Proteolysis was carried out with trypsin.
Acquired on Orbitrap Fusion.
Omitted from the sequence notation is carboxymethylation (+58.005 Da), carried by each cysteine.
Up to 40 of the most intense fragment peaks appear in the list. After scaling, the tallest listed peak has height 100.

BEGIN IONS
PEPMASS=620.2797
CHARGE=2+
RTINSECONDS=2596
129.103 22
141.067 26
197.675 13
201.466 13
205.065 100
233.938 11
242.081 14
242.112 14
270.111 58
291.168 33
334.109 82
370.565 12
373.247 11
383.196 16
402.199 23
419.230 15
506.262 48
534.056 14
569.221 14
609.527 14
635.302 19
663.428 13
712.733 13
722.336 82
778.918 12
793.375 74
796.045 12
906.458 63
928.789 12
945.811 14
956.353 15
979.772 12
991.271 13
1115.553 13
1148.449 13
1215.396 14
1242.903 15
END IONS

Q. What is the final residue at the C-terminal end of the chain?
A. That is lysine (K).

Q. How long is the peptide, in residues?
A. Length: 12 residues.

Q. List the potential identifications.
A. M(ox)GELASESQGSK
ID confidence: 0.99
Competing matches: none in contention

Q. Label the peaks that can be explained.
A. 291.168 [y3], 419.230 [y4], 506.262 [y5], 635.302 [y6], 722.336 [y7], 793.375 [y8], 906.458 [y9], 205.065 [b2], 334.109 [b3], 129.103 [y1-H2O], 402.199 [y4-NH3], 141.067 [b2-CH4SO], 270.111 [b3-CH4SO], 383.196 [b4-CH4SO]

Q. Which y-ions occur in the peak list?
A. y3, y4, y5, y6, y7, y8 and y9.

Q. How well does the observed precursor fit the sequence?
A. The error is 0.0 ppm relative to the theoretical m/z of 620.2797.

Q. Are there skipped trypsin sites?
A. There are none.

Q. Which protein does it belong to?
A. BAR/IMD domain-containing adapter protein 2 (BAIAP2, Q9UQB8), residues 59 to 70.